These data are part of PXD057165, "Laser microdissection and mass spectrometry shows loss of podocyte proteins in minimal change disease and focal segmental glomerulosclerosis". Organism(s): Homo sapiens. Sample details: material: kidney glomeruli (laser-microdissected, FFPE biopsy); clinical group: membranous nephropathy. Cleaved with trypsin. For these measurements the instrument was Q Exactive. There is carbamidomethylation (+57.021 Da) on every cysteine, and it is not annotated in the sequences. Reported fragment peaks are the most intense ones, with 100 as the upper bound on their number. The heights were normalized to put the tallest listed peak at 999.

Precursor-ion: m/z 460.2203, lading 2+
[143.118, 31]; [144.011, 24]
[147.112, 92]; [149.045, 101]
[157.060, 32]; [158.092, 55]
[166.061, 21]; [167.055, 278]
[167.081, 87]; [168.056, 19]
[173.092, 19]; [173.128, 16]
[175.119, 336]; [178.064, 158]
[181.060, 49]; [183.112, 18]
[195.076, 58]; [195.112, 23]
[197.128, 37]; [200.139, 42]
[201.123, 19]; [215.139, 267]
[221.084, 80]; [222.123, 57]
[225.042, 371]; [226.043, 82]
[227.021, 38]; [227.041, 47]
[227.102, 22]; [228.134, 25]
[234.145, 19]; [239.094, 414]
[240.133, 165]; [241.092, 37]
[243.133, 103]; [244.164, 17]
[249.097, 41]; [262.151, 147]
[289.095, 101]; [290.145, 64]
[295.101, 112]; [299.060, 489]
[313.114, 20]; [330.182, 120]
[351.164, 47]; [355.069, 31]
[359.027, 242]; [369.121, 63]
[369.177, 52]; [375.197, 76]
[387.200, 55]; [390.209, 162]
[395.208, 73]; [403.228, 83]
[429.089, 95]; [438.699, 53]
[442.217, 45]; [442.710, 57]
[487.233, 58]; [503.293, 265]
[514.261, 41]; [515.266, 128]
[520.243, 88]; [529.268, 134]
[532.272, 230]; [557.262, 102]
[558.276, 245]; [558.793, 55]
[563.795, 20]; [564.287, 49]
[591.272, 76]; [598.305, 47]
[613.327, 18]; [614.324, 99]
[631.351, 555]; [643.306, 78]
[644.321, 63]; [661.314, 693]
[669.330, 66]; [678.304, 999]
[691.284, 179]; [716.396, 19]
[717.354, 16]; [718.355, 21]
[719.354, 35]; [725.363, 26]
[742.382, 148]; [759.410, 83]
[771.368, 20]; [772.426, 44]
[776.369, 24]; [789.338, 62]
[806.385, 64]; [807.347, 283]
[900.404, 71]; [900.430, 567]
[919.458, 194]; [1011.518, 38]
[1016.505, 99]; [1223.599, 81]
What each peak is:
175.119 y(1)
262.151 y(2)
390.209 y(3)
503.293 y(4)
631.351 y(5)
759.410 y(6)
289.095 b(2)
158.092 y(1)-NH3
614.324 y(5)-NH3
742.382 y(6)-NH3
Top candidate: CQQLQSR (more likely than not) or CQVELDR (less likely)
More than one peptide fits the precursor and some of the fragments.
Precursor neutral mass: 918.426 Da